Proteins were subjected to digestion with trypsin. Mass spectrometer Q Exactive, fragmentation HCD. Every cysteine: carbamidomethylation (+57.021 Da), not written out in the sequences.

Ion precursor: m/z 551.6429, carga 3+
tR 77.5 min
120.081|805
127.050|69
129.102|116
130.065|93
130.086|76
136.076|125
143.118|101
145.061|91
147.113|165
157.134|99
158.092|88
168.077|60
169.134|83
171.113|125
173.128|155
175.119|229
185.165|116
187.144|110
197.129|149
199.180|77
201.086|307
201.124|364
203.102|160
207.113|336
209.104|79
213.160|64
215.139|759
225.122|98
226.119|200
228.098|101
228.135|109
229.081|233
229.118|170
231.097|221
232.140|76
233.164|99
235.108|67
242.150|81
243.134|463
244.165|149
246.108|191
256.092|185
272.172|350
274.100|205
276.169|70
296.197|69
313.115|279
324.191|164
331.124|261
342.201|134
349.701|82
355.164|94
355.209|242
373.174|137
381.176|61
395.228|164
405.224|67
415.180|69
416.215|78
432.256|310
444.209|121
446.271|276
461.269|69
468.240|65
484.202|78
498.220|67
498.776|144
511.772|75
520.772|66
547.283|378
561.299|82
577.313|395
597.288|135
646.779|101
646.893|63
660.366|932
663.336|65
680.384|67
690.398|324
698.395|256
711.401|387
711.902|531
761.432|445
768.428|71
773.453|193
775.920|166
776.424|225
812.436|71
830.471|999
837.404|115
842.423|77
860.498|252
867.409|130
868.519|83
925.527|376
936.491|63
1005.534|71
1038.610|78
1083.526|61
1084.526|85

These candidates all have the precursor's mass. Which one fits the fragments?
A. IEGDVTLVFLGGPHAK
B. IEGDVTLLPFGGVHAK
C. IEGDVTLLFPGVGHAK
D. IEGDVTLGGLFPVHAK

Answer: D

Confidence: confident
Assignments: 147.113 (y1), 355.209 (y3), 276.169 (y5(2+)), 698.395 (y6), 349.701 (y6(2+)), 925.527 (y9), 1038.610 (y10), 243.134 (b2), 415.180 (b4), 842.423 (b9), 129.102 (y1-H2O), 130.086 (y1-NH3), 201.124 (y2-NH3), 225.122 (b2-H2O), 597.288 (b6-H2O), 215.139 (a2), 228.135 (internal LGG), 373.174 (internal GDVT), 405.224 (internal PVHA), 120.081 (imm. F)